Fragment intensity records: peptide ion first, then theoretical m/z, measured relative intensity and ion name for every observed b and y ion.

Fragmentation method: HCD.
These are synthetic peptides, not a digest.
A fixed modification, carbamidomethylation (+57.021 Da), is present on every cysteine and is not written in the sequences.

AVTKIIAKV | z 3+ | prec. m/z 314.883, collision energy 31
118.086   32 y1
171.113   23 b2
246.181   100 y2
272.160   2 b3
317.218   81 y3
336.244   8 y6(2+)
386.768   7 y7(2+)
400.255   3 b4
413.281   5 b8(2+)
430.302   42 y4
436.302   2 y8(2+)
513.340   6 b5
543.386   48 y5
671.481   10 y6
772.529   7 y7

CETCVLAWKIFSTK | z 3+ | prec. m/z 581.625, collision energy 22
147.113   7 y1
290.081   35 b2
335.193   3 y3
362.224   3 y6(2+)
391.128   6 b3
455.263   6 y7(2+)
482.261   6 y4
490.782   13 y8(2+)
547.324   11 y9(2+)
551.159   4 b4
595.345   10 y5
596.858   8 y10(2+)
650.227   7 b5
676.873   21 y11(2+)
723.440   6 y6
727.397   100 y12(2+)
763.311   3 b6
791.919   10 y13(2+)
909.519   6 y7
980.556   4 y8
1093.641   2 y9

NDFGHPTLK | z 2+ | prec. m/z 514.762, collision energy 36
147.113   55 y1
230.077   35 b2
260.197   27 y2
298.182   9 y5(2+)
361.245   9 y3
377.146   3 b3
400.227   3 y7(2+)
458.297   100 y4
571.226   6 b5
595.356   4 y5
652.378   26 y6
799.446   22 y7
914.473   3 y8

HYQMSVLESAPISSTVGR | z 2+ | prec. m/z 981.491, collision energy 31
175.119   8 y1
232.140   6 y2
301.130   100 b2
331.209   3 y3
429.188   27 b3
432.257   3 y4
519.289   5 y5
560.229   20 b4
606.321   11 y6
647.261   12 b5
719.405   1 y7
746.329   12 b6
816.457   47 y8
831.430   5 y16(2+)
859.413   12 b7
887.495   19 y9
974.527   44 y10
988.456   10 b8
1075.488   5 b9
1103.569   47 y11
1146.525   7 b10
1216.653   62 y12
1315.722   23 y13
1402.754   40 y14
1533.794   40 y15
1661.853   46 y16
1824.916   15 y17

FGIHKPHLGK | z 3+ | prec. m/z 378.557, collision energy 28
147.113   9 y1
159.113   1 y3(2+)
204.134   18 y2
205.097   16 b2
227.642   1 y4(2+)
276.169   11 y5(2+)
292.171   2 b5(2+)
317.218   17 y3
318.181   1 b3
340.216   9 y6(2+)
408.746   100 y7(2+)
454.277   8 y4
455.240   4 b4
465.288   17 y8(2+)
493.798   87 y9(2+)
551.330   43 y5
583.335   3 b5
679.425   15 y6
816.484   4 y7